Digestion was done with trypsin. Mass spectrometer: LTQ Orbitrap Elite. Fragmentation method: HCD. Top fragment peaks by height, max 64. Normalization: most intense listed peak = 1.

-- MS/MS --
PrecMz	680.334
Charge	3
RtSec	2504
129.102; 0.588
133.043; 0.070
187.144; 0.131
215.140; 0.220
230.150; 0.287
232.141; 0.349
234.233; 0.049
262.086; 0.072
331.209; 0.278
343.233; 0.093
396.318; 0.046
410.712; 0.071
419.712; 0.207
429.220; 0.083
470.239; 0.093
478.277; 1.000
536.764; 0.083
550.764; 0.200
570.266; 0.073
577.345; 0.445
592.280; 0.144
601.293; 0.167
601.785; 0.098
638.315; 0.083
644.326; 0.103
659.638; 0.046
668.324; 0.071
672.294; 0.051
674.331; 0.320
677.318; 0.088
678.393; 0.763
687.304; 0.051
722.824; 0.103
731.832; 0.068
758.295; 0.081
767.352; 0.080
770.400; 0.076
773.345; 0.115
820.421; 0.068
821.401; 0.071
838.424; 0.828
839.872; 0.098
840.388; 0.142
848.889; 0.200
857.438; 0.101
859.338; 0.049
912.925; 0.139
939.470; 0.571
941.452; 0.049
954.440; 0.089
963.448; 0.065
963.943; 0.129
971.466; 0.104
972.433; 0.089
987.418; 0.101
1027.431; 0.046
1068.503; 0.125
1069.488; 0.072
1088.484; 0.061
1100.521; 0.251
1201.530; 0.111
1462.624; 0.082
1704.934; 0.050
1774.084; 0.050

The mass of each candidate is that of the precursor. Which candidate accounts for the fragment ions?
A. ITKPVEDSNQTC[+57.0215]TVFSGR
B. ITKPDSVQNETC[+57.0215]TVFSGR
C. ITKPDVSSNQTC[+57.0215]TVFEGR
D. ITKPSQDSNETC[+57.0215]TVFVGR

Selected: D, ITKPSQDSNETC[+57.0215]TVFVGR.

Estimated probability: 99%
Peak identities: 232.141 = y2 | 331.209 = y3 | 478.277 = y4 | 577.345 = y5 | 678.393 = y6 | 838.424 = y7 | 419.712 = y7++ | 939.470 = y8 | 470.239 = y8++ | 1068.503 = y9 | 848.889 = y15++ | 912.925 = y16++ | 963.448 = y17++ | 215.140 = b2 | 343.233 = b3 | 770.400 = b7 | 857.438 = b8 | 429.220 = b8++ | 971.466 = b9 | 1100.521 = b10 | 550.764 = b10++ | 601.293 = b11++ | 1462.624 = b13 | 731.832 = b13++ | 820.421 = y7-H2O | 821.401 = y7-NH3 | 410.712 = y7-H2O++ | 839.872 = y15-H2O++ | 954.440 = b9-NH3 | 592.280 = b11-H2O++ | 672.294 = b12-H2O++ | 722.824 = b13-H2O++ | 187.144 = a2 | 674.331 = parent-H2O+++ | 230.150 = int TK | 262.086 = int TC[+57.0215] | 133.043 = imm(C(cam)) | 963.943 = y17++ M+1